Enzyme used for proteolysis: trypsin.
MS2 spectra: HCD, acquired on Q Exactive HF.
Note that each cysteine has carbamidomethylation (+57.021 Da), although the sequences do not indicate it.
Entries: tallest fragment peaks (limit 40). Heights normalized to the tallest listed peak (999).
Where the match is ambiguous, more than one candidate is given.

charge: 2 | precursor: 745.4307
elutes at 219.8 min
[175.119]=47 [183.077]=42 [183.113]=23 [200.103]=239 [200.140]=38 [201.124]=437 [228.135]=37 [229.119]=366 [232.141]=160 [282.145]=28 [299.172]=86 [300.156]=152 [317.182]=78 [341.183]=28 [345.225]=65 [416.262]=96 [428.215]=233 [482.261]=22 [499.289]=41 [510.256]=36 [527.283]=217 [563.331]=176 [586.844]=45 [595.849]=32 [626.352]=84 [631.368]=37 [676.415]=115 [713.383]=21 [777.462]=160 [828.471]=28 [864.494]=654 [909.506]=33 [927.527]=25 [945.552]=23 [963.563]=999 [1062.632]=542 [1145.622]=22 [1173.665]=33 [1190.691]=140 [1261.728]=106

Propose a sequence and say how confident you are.
DIAQVVSTLFALGR
Match probability: 0.99

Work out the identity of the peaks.
y(1)+ 175.12
internal AQ 200.10
internal QV-CO 200.14
a(2)+ 201.12
internal QV 228.14
b(2)+ 229.12
y(2)+ 232.14
b(3)-H2O+ 282.15
internal AQV 299.17
b(3)+ 300.16
y(3)+ 345.23
y(4)+ 416.26
b(4)+ 428.22
a(5)+ 499.29
b(5)-NH3+ 510.26
b(5)+ 527.28
y(5)+ 563.33
y(11)-H2O++ 586.84
y(11)++ 595.85
b(6)+ 626.35
y(12)++ 631.37
y(6)+ 676.42
b(7)+ 713.38
y(7)+ 777.46
y(8)+ 864.49
b(9)-H2O+ 909.51
y(9)-H2O+ 945.55
y(9)+ 963.56
y(10)+ 1062.63
b(11)+ 1145.62
y(11)-NH3+ 1173.67
y(11)+ 1190.69
y(12)+ 1261.73